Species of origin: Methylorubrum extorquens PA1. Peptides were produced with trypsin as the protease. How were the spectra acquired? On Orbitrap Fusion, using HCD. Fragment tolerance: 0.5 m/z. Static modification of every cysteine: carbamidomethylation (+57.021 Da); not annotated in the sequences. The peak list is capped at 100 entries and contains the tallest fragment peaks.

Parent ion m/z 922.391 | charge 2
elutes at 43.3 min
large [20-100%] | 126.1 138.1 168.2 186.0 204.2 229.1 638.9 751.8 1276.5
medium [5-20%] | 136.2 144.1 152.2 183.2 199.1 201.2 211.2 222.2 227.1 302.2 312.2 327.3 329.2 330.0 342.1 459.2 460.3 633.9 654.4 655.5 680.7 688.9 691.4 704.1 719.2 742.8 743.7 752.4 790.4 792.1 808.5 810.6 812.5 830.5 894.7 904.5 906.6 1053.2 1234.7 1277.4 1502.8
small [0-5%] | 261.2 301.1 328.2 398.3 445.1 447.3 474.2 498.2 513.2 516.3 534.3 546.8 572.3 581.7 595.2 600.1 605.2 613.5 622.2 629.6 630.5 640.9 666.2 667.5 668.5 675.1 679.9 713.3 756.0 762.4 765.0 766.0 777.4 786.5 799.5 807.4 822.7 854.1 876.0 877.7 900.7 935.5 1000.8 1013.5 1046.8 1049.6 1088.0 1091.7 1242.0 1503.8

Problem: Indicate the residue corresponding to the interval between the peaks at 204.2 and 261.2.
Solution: A difference of 57.0 is observed; it matches glycine (G), residue mass 57.0.

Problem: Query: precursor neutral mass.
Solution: 1842.767 Da, where the mass equals 2 times (m/z − 1.00728).

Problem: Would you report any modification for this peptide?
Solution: No, there is none to report.

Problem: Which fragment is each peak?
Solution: 204.2 = y2+ +GK; 261.2 = y3+ +G; 447.3 = y5+ +GE; 691.4 = y7+ +ED; 1276.5 = y12+; 638.9 = y12++; 751.8 = y14++ +PE; 808.5 = y15++ +L; 229.1 = b2+ +EV; 342.1 = b3+ +L; 186.0 = y2-H2O+; 459.2 = y9-H2O++; 211.2 = b2-H2O+; 762.4 = b7-H2O+; 201.2 = a2+; 752.4 = a7+; 1277.4 = y12+ isotope

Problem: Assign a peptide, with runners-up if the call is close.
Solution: EVLPEPDEEDEDGEGGK (firm)